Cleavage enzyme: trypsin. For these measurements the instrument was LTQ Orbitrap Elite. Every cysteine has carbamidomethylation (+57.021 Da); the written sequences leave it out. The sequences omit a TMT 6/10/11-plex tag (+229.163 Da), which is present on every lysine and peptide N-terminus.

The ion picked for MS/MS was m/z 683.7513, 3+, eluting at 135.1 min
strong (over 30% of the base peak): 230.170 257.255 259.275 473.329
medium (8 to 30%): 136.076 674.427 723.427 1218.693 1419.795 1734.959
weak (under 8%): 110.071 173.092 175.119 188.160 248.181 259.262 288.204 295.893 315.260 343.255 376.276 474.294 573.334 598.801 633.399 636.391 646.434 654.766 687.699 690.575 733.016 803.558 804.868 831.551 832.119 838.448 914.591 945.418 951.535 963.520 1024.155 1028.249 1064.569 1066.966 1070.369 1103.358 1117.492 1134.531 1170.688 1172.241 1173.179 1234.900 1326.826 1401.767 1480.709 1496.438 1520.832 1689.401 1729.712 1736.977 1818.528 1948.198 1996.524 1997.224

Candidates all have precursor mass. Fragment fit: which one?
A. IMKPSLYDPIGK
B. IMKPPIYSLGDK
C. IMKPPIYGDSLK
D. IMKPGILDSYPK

D, sequence IMKPGILDSYPK. How many b and y ions does each candidate match? 5 for A, 5 for B, 5 for C and 11 for D.

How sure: firm
Marked peaks:
ion	m/z
imm(Y)	136.076
cleaved tag	230.170
a1	315.260
b1	343.255
y1	376.276
y2	473.329
b2	474.294
y3	636.391
y4	723.427
a3	803.558
b3	831.551
y5	838.448
y6	951.535
y9	1218.693
b8	1326.826